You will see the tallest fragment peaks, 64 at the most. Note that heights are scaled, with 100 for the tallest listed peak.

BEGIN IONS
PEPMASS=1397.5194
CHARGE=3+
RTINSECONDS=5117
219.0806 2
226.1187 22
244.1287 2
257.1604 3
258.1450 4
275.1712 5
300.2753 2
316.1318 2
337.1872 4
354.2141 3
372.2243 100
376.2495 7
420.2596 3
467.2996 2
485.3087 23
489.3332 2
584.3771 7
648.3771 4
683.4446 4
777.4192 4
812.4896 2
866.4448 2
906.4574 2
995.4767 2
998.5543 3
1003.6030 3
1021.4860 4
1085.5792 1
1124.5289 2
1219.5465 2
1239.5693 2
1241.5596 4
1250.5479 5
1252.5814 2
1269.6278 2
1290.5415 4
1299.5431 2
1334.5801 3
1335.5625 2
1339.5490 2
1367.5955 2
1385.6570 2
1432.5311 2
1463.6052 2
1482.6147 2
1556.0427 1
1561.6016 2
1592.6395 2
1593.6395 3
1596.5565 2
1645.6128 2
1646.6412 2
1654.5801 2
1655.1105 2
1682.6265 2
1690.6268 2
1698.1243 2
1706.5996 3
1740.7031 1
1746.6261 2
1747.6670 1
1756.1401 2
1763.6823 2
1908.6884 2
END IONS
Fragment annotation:
y(2) +QK 275.1712
y(3) +P 372.2243
y(4) +I 485.3087
y(5) +V 584.3771
y(6) +V 683.4446
y(7) +E 812.4896
y(9) +GE 998.5543
y(10) +S 1085.5792
y(11) +S[+79.9663] 1252.5814
y(12) +D 1367.5955
y(13) +D 1482.6147
y(15) +EE 1740.7031
b(2) +M[+15.9949]A 219.0806
b(3) +P 316.1318
b(8) 866.4448
b(9) +E 995.4767
b(10) +E 1124.5289
b(11) +D 1239.5693
b(16) 1908.6884
y(2)-H2O 257.1604
y(2)-NH3 258.1450
y(3)-H2O 354.2141
y(4)-H2O 467.2996
y(12)-H3PO4 1269.6278
y(14)-H2O 1593.6395
int(PQ) 226.1187
int(PPPK) 420.2596
Best match: M[+15.9949]APPPKEVEEDS[+79.9663]EDEEMS[+79.9663]EDEEDDS[+79.9663]SGEEVVIPQK
Confidence: moderate
Other possibilities: M[+15.9949]APPPKEVEEDS[+79.9663]EDEEMS[+79.9663]EDEEDDSS[+79.9663]GEEVVIPQK (very low)
Same sequence; the site is what is uncertain.
Protein's organism: Homo sapiens

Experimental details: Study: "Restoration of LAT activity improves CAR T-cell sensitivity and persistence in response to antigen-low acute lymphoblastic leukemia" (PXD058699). Organism: Homo sapiens. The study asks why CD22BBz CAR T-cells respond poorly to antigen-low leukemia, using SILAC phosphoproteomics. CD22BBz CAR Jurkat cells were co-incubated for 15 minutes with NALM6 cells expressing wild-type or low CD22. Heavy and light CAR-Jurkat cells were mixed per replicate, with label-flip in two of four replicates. Conditions of this sample: strain: Jurkat (CD22BBz CAR clone) co-incubated with NALM6; material: cells; time: 15 min co-incubation; extract: phosphopeptides (TiO2 and Fe-NTA enrichment); fraction: high pH fraction 5. The digesting enzyme was trypsin. Setup: Q Exactive HF-X, HCD.